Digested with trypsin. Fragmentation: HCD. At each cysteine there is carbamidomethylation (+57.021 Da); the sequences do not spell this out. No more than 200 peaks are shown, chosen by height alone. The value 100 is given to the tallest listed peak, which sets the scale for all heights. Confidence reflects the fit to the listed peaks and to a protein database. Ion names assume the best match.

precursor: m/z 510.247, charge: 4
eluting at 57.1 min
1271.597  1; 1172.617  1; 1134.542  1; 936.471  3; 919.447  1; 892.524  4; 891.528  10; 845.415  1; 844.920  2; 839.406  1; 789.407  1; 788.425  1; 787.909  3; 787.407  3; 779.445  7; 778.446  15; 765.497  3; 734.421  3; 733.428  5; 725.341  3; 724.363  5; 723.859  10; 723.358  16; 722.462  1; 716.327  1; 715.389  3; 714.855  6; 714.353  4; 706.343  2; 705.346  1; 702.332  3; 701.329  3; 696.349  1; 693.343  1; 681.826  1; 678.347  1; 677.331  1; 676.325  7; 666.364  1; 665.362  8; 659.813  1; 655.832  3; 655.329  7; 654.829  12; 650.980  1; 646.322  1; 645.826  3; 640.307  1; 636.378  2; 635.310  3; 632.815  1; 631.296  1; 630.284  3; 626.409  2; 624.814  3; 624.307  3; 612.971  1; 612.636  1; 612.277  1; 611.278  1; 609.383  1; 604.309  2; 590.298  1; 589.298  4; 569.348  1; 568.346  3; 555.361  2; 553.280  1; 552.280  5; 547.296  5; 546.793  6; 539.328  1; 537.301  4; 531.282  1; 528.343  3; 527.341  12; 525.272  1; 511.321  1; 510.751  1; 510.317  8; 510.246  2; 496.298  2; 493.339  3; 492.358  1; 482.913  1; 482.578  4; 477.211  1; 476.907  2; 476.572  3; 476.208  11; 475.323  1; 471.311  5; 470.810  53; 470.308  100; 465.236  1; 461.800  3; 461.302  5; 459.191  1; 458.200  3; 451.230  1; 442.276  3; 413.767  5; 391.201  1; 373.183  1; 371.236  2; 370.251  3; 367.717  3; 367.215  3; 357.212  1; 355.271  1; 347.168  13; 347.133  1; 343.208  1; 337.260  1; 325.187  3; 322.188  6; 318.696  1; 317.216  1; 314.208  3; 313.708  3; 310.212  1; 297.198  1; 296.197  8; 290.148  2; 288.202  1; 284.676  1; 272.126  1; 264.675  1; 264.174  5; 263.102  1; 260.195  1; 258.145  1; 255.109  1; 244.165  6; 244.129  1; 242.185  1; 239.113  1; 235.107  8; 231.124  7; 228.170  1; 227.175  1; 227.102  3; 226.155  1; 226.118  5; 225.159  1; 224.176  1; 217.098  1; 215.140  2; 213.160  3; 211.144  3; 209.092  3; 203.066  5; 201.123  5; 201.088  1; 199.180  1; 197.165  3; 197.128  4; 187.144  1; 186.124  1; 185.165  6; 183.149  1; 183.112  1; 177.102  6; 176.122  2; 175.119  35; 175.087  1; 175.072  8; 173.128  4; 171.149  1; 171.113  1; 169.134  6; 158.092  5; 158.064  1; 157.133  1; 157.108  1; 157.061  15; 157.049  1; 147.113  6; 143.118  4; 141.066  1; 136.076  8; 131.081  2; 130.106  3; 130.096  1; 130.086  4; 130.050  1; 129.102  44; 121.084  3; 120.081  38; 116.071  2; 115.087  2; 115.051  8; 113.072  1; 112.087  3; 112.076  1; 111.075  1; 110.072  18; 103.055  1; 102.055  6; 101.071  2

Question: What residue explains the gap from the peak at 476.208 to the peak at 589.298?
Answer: With a residue mass of 113.084, leucine or isoleucine (L/I) matches the gap of 113.090.

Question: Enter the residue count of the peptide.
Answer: 17 amino acid residues.

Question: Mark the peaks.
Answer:
| m/z | ion |
|---|---|
| 102.055 | immonium E |
| 110.072 | immonium H |
| 111.075 | immonium H isotope |
| 112.087 | immonium R-17 |
| 120.081 | immonium F |
| 121.084 | immonium F isotope |
| 157.108 | y1-18 |
| 158.092 | y1-17 |
| 175.072 | a2 |
| 175.119 | y1 |
| 176.122 | y1 isotope |
| 203.066 | b2 |
| 290.148 | y2 |
| 296.197 | internal-LSL-18 |
| 297.198 | internal-LSL-18 isotope |
| 314.208 | internal-LSL |
| 347.168 | y3 |
| 373.183 | internal-TDR |
| 458.200 | y4-18 |
| 476.208 | y4 |
| 477.211 | y4 isotope |
| 482.578 | y12^3+ |
| 482.913 | y12^3+ isotope |
| 510.246 | precursor^4+ |
| 525.272 | y13^3+ |
| 546.793 | y9^2+ |
| 547.296 | y9^2+ isotope |
| 589.298 | y5 |
| 590.298 | y5 isotope |
| 604.309 | y10^2+ |
| 612.636 | y15^3+ |
| 612.971 | y15^3+ isotope |
| 645.826 | y11-18^2+ |
| 646.322 | y11-18^2+ isotope |
| 650.980 | y16^3+ |
| 654.829 | y11^2+ |
| 655.329 | y11^2+ isotope |
| 655.832 | y11^2+ 2nd isotope |
| 676.325 | y6 |
| 677.331 | y6 isotope |
| 681.826 | b11^2+ |
| 714.353 | y12-18^2+ |
| 714.855 | y12-17^2+ |
| 716.327 | b12-18^2+ |
| 723.358 | y12^2+ |
| 723.859 | y12^2+ isotope |
| 724.363 | y12^2+ 2nd isotope |
| 725.341 | b12^2+ |
| 787.407 | y13^2+ |
| 787.909 | y13^2+ isotope |
| 789.407 | y7 |
| 844.920 | y14^2+ |
| 845.415 | y14^2+ isotope |
| 919.447 | y8-17 |
| 936.471 | y8 |

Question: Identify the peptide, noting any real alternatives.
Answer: SDFDKHTDRFLSLEGDR
Conf.: almost certain, 99%